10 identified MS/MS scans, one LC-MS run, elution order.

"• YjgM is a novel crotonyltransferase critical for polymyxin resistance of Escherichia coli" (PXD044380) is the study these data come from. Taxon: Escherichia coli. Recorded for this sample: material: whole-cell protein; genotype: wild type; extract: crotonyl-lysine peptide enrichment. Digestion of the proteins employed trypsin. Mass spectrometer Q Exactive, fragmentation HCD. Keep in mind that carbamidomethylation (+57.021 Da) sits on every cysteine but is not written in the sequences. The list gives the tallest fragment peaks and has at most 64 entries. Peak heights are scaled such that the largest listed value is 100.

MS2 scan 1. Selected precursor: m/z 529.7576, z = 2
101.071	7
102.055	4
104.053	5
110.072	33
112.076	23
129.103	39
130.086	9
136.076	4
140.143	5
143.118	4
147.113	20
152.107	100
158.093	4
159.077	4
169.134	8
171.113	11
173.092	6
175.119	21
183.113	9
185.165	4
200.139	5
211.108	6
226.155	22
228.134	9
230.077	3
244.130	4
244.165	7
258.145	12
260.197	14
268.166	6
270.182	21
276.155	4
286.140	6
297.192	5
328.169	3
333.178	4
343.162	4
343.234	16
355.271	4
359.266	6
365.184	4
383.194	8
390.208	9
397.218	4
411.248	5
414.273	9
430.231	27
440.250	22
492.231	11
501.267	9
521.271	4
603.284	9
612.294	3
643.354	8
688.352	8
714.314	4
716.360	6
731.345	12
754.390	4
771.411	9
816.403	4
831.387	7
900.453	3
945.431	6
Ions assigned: 101.071 = Q immonium, 104.053 = M immonium, 158.093 = y1-NH3, 175.119 = y1, 328.169 = b2, 603.284 = y5, 714.314 = y6-NH3, 731.345 = y6
Match: MK(cr)QANQDR
Match confidence: high
Lower-ranked matches: -
Chemical formula: C42H71N15O15S | Error: +3.0 ppm | Explained intensity: 10% | Residues the ladder does not order: M1-K2, A4-D7

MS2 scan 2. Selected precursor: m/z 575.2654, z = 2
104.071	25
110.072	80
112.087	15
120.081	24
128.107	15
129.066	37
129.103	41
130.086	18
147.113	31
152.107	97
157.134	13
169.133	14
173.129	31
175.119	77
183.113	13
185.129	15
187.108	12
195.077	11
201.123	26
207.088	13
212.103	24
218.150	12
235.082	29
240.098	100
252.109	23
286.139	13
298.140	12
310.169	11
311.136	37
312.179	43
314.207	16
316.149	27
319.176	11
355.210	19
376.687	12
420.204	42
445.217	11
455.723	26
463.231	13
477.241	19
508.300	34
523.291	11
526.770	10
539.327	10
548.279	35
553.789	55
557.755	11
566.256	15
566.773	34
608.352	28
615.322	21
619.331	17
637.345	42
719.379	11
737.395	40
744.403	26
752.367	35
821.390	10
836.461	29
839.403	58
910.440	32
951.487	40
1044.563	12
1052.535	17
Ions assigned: 110.072 = H immonium, 112.087 = R-NH3 immonium, 175.119 = y1, 212.103 = a2, 240.098 = b2, 310.169 = y4-H2O 2+, 311.136 = b3, 312.179 = y2, 319.176 = y4 2+, 376.687 = y5 2+, 420.204 = y6 2+, 445.217 = internal EK(cr)H-H2O, 455.723 = y7 2+, 463.231 = internal EK(cr)H, 508.300 = y3, 619.331 = y4-H2O, 637.345 = y4, 752.367 = y5, 821.390 = y6-H2O, 839.403 = y6, 910.440 = y7
Match: (pyro)-QQASDEK(cr)HR
Match confidence: very high
Lower-ranked matches: -
Chemical formula: C47H72N16O18 | Error: -4.2 ppm | Explained intensity: 42% | Residues the ladder does not order: Q1-Q2

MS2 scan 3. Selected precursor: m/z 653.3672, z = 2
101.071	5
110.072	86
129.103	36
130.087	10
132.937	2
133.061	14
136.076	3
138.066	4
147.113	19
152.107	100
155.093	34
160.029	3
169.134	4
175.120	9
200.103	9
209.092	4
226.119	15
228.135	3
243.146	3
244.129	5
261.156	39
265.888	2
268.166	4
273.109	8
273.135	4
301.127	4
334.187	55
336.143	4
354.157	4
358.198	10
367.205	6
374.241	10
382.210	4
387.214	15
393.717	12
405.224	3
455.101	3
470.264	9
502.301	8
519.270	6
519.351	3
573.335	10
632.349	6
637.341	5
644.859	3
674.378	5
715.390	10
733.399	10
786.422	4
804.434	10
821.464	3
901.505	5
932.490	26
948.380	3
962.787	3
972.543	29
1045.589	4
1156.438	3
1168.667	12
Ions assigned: 101.071 = Q immonium, 110.072 = H immonium, 129.103 = y1-H2O, 130.087 = y1-NH3, 147.113 = y1, 200.103 = internal AQ, 228.135 = internal NL, 243.146 = y2-H2O, 244.129 = y2-NH3, 261.156 = y2, 268.166 = internal K(cr)A, 334.187 = b2, 358.198 = b6-H2O 2+, 367.205 = b6 2+, 374.241 = y3, 382.210 = internal K(cr)AN, 387.214 = b3-H2O, 393.717 = b7-H2O 2+, 405.224 = b3, 502.301 = y4, 519.270 = b4, 573.335 = y5, 632.349 = b5, 644.859 = precursor-NH3 2+, 674.378 = y6, 715.390 = b6-H2O, 733.399 = b6, 786.422 = b7-H2O, 804.434 = b7, 901.505 = y8, 932.490 = b8, 972.543 = y9, 1045.589 = b9, 1168.667 = y10
Match: HK(cr)ANLTAQINK
Match confidence: very high
Lower-ranked matches: -
Chemical formula: C57H96N18O17 | Error: -0.2 ppm | Explained intensity: 66% | Residues the ladder does not order: none

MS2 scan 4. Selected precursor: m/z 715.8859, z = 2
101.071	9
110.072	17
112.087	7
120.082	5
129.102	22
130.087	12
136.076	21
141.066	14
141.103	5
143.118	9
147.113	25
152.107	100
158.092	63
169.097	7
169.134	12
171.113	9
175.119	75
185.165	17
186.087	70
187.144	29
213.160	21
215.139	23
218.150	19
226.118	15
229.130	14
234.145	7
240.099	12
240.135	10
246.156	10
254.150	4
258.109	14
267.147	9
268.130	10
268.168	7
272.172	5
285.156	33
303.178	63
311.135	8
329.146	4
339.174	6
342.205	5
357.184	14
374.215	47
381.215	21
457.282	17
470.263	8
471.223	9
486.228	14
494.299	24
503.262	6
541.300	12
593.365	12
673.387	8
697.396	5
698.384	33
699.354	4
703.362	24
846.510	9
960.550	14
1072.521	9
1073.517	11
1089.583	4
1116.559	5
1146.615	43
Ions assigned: 129.102 = y1-H2O, 130.087 = y1-NH3, 136.076 = Y immonium, 147.113 = y1, 158.092 = a2, 186.087 = b2, 218.150 = y2, 267.147 = b3-H2O, 268.130 = b3-NH3, 285.156 = b3, 381.215 = y3, 471.223 = b5, 494.299 = y4, 593.365 = y5, 846.510 = y7, 960.550 = y8, 1146.615 = y10
Match: NAVGENGK(cr)VLYAK
Match confidence: very high
Lower-ranked matches: -
Chemical formula: C64H103N17O20 | Error: +0.5 ppm | Explained intensity: 35% | Residues the ladder does not order: N1-A2, G4-E5, G7-K8

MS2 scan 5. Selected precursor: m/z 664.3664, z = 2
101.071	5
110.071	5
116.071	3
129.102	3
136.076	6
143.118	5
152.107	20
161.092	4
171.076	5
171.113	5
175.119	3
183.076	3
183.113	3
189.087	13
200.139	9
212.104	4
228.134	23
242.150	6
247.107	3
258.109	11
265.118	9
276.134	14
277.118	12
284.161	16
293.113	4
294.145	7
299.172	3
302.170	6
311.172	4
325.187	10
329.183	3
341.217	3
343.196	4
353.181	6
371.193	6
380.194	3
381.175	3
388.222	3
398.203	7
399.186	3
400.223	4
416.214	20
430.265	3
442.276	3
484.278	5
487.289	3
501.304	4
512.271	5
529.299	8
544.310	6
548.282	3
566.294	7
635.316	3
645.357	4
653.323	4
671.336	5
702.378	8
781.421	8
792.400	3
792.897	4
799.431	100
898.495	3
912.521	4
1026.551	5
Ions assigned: 129.102 = y1-H2O, 161.092 = a2, 171.076 = b2-H2O, 189.087 = b2, 200.139 = internal LN-CO, 228.134 = internal LN, 284.161 = b3-H2O, 302.170 = b3, 311.172 = internal GGK(cr), 325.187 = internal NIP, 329.183 = internal TLN, 341.217 = internal LNI, 388.222 = a4, 398.203 = b4-H2O, 399.186 = b4-NH3, 400.223 = y8 2+, 416.214 = b4, 430.265 = y3, 487.289 = y4, 501.304 = a5, 512.271 = b5-NH3, 529.299 = b5, 544.310 = y5, 566.294 = internal PGTGGK(cr), 645.357 = y6, 702.378 = y7, 781.421 = y8-H2O, 799.431 = y8, 912.521 = y9, 1026.551 = y10
Match: STLNIPGTGGK(cr)SK
Match confidence: very high
Lower-ranked matches: -
Chemical formula: C57H98N16O20 | Error: +2.9 ppm | Explained intensity: 61% | Residues the ladder does not order: S1-T2, K11-K13

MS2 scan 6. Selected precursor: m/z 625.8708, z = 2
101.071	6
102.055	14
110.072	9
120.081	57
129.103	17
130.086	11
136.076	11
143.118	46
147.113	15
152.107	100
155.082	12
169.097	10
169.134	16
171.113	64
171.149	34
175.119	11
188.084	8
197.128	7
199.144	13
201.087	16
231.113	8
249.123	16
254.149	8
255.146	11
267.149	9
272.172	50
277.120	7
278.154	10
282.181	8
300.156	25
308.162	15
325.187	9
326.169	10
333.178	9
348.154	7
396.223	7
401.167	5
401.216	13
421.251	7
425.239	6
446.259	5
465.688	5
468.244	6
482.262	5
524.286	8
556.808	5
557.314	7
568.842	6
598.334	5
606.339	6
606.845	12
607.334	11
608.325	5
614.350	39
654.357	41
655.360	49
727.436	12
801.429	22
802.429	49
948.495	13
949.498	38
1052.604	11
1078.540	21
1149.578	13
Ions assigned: 102.055 = E immonium, 129.103 = y1-H2O, 130.086 = y1-NH3, 147.113 = y1, 171.149 = a2, 199.144 = b2, 333.178 = y3, 446.259 = y4, 614.350 = y6, 727.436 = y7, 1052.604 = y9
Match: VVEK(cr)LPAIADK
Match confidence: high
Lower-ranked matches: -
Chemical formula: C58H99N13O17 | Error: -0.9 ppm | Explained intensity: 16% | Residues the ladder does not order: E3-K4, P6-A7, A9-D10

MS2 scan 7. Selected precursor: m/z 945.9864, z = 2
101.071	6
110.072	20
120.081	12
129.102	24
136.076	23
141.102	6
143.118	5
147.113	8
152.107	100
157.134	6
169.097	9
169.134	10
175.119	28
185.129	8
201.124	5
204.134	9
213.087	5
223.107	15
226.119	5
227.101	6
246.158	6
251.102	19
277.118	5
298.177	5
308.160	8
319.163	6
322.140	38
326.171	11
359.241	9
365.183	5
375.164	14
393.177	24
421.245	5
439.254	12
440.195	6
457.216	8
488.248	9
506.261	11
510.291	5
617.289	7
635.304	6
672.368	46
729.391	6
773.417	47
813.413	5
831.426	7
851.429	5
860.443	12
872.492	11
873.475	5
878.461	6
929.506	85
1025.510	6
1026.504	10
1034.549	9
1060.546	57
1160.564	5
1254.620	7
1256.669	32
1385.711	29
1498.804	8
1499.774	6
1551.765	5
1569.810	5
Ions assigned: 136.076 = Y immonium, 157.134 = internal AL-CO, 175.119 = y1, 185.129 = internal AL, 201.124 = internal VT, 223.107 = a2, 251.102 = b2, 298.177 = internal VTP, 308.160 = internal EK(cr)-H2O, 322.140 = b3, 326.171 = internal EK(cr), 359.241 = y3, 365.183 = a4, 375.164 = b4-H2O, 393.177 = b4, 421.245 = internal LEK(cr)-H2O, 439.254 = internal LEK(cr), 488.248 = b5-H2O, 506.261 = b5, 510.291 = internal ALEK(cr), 617.289 = b6-H2O, 635.304 = b6, 672.368 = y6, 773.417 = y7, 813.413 = b7-H2O, 831.426 = b7, 872.492 = y8, 929.506 = y9, 1060.546 = y10, 1256.669 = y11, 1385.711 = y12, 1498.804 = y13
Match: SYAALEK(cr)MGVTPSEALR
Match confidence: very high
Lower-ranked matches: -
Chemical formula: C83H135N21O27S | Error: +1.3 ppm | Explained intensity: 63% | Residues the ladder does not order: S1-Y2, P12-E14, A15-L16

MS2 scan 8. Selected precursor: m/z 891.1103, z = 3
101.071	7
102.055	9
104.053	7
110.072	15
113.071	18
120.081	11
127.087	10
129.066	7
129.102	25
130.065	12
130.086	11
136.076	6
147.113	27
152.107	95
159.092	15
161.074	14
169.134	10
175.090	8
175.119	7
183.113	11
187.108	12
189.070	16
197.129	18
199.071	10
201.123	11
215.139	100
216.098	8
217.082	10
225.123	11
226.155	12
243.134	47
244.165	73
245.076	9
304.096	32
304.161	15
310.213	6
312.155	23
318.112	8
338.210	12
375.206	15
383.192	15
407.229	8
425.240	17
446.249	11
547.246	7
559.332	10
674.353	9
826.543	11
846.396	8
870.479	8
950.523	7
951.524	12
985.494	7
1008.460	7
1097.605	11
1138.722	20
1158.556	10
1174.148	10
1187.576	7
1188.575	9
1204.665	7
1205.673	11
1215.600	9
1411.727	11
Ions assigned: 101.071 = internal AG-CO, 102.055 = a1, 104.053 = M immonium, 110.072 = H immonium, 129.066 = internal AG, 129.102 = y1-H2O, 130.086 = y1-NH3, 136.076 = Y immonium, 147.113 = y1, 161.074 = internal MG-CO, 183.113 = internal LS-H2O, 189.070 = internal MG, 199.071 = internal SE-H2O, 201.123 = internal LS, 215.139 = a2, 217.082 = internal SE, 225.123 = b2-H2O, 226.155 = y2-H2O, 243.134 = b2, 244.165 = y2, 310.213 = internal LK(cr), 312.155 = internal K(cr)D, 318.112 = internal EMG, 338.210 = b3-H2O, 375.206 = y3, 425.240 = b4-H2O, 559.332 = y5, 674.353 = y6, 870.479 = y7, 1097.605 = y10, 1158.556 = y21 2+, 1411.727 = y13
Match: EILSEMGYTHVENAGGLK(cr)DIAMPK
Match confidence: high
Lower-ranked matches: -
Chemical formula: C117H187N29O38S2 | Error: +2.1 ppm | Explained intensity: 56% | Residues the ladder does not order: E1-I2, S4-V11, E12-A14, G15-L17, I20-A21

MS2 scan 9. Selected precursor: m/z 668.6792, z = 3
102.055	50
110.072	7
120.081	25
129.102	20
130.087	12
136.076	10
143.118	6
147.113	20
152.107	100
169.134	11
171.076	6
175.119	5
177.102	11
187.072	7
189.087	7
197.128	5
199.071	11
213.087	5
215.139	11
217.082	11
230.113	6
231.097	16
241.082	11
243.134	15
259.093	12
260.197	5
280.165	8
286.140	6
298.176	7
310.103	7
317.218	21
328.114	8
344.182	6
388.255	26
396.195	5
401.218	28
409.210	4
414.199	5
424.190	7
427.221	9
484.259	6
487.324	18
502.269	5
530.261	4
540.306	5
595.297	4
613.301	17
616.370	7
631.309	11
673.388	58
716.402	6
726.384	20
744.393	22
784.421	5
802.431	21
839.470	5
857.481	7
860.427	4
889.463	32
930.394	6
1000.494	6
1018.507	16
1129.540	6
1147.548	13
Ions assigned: 102.055 = E immonium, 120.081 = F immonium, 129.102 = y1-H2O, 130.087 = y1-NH3, 147.113 = y1, 177.102 = a2, 187.072 = internal EG, 189.087 = internal ES-CO, 199.071 = internal ES-H2O, 213.087 = internal TE-H2O, 215.139 = internal EI-CO, 217.082 = internal ES, 231.097 = internal TE, 241.082 = internal EE-H2O, 243.134 = internal EI, 259.093 = internal EE, 260.197 = y2, 280.165 = internal K(cr)T-H2O, 286.140 = internal GEV, 298.176 = internal K(cr)T, 317.218 = y3, 344.182 = internal TEI, 388.255 = y4, 401.218 = b3, 409.210 = internal K(cr)TE-H2O, 427.221 = internal K(cr)TE, 484.259 = b4-H2O, 487.324 = y5, 502.269 = b4, 540.306 = internal K(cr)TEI, 613.301 = b5-H2O, 616.370 = y6, 631.309 = b5, 673.388 = y7, 716.402 = a6, 726.384 = b6-H2O, 744.393 = b6, 784.421 = y8-H2O, 802.431 = y8, 839.470 = b7-H2O, 857.481 = b7, 889.463 = y9, 1000.494 = y10-H2O, 1018.507 = y10, 1129.540 = y11-H2O, 1147.548 = y11
Match: GFK(cr)TEIIEESEGEVAGIK
Match confidence: very high
Lower-ranked matches: -
Chemical formula: C89H142N20O32 | Error: +2.9 ppm | Explained intensity: 76% | Residues the ladder does not order: G1-K3

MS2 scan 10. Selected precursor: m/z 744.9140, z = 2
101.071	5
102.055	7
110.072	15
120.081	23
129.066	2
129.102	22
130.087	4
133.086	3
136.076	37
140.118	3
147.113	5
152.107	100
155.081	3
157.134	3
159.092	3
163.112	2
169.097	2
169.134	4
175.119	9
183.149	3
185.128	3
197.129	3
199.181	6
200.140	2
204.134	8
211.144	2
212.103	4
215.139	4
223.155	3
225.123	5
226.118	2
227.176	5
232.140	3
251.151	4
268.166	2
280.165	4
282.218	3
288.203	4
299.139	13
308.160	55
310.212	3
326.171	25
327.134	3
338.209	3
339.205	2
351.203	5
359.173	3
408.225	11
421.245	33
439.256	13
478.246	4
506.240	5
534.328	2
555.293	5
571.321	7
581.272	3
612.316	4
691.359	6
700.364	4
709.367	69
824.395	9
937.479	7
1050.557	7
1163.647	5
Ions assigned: 102.055 = a1, 120.081 = F immonium, 129.102 = y1-H2O, 130.087 = y1-NH3, 147.113 = y1, 155.081 = internal PG, 199.181 = internal LL-CO, 204.134 = y2, 227.176 = internal LL, 282.218 = internal K(cr)L-CO, 308.160 = b2-H2O, 310.212 = internal K(cr)L, 326.171 = b2, 351.203 = y3, 359.173 = internal PGFG, 408.225 = y4, 421.245 = b3-H2O, 439.256 = b3, 506.240 = internal PGFGF, 534.328 = b4-H2O, 555.293 = y5, 612.316 = y6, 709.367 = y7, 824.395 = y8, 937.479 = y9, 1050.557 = y10, 1163.647 = y11
Match: EK(cr)LLLDPGFGFGK
Match confidence: high
Lower-ranked matches: -
Chemical formula: C72H109N15O19 | Error: +7.4 ppm | Explained intensity: 55% | Residues the ladder does not order: E1-K2